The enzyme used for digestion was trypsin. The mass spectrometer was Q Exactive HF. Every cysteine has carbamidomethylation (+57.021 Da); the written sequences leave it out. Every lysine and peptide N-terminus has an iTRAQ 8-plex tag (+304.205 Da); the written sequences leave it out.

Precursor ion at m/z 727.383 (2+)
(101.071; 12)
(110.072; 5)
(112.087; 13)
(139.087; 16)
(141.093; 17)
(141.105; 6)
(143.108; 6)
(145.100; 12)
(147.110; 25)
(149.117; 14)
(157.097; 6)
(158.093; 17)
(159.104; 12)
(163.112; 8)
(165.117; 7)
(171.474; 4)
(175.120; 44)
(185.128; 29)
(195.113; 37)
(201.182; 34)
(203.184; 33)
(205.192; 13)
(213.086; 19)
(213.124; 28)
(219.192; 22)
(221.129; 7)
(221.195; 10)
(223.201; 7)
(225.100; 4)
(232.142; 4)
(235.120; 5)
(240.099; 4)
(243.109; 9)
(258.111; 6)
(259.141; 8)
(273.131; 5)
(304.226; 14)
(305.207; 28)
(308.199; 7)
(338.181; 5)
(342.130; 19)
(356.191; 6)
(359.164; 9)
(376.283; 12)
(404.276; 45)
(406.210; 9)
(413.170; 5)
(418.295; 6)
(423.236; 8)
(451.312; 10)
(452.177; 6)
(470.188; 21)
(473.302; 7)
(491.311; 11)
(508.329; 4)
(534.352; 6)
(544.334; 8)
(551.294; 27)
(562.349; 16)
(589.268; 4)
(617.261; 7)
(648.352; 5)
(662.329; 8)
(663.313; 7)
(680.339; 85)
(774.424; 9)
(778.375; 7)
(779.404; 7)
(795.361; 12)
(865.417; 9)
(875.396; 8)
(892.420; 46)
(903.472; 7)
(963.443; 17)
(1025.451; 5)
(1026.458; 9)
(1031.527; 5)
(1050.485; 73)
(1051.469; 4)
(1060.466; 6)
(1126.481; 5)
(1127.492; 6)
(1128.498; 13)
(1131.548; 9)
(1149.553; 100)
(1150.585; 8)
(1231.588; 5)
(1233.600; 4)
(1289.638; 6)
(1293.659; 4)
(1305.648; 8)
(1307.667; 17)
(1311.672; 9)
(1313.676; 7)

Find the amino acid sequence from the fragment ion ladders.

The precursor appears at m/z 727.383 with charge 2+; its neutral mass is 1452.751 Da.

Series: y; read from: C-terminus; start: water plus a proton (19.018):
y1 175.120: +156.102 = R
y3 423.236: +248.116 = a gap (could be F + T, in either order)
y4 551.294: +128.058 = Q
y5 680.339: +129.045 = E
y6 795.361: +115.022 = D
y7 892.420: +97.059 = P
y8 963.443: +71.023 = A
y9 1050.485: +87.042 = S
How far from the last y ion to MH+? 403.27 = V with the terminal +304.21

Reading the b ions from the N-terminus, with a proton (1.007) as the start:
b1 404.276: +403.269 = V with the terminal +304.21
b2 491.311: +87.035 = S
b3 562.349: +71.038 = A
b5 774.424: +212.075 = a gap (could be D + P, in either order)
b6 903.472: +129.048 = E
b7 1031.527: +128.055 = Q
From the end of the b ladder to the whole peptide (MH+, less water): 404.22 = a gap of unknown composition

That gives VSAPDEQ[248.116 Da]R; these steps do not settle the rest.

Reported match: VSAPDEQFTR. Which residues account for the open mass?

248.116 Da is FT, whose residues add up to 248.116.
Total: 1452.752 Da calculated, 1452.751 Da from the precursor.

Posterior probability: 99%
Peak labels: 680.339 [y5], 1050.485 [y9], 892.420 [y7], 404.276 [b1], 175.120 [y1], 551.294 [y4], 470.188 [int PDEQ], 342.130 [int PDE], 963.443 [y8], 158.093 [y1-NH3], 562.349 [b3], 112.087 [Imm-R-NH3], 795.361 [y6], 376.283 [a1], 101.071 [Imm-Q], 491.311 [b2], 406.210 [y3-NH3], 774.424 [b5], 544.334 [b3-H2O], 662.329 [y5-H2O], 875.396 [y7-NH3], 423.236 [y3], 259.141 [y2-NH3], 473.302 [b2-H2O], 903.472 [b6], 663.313 [y5-NH3], 534.352 [a3], 1031.527 [b7]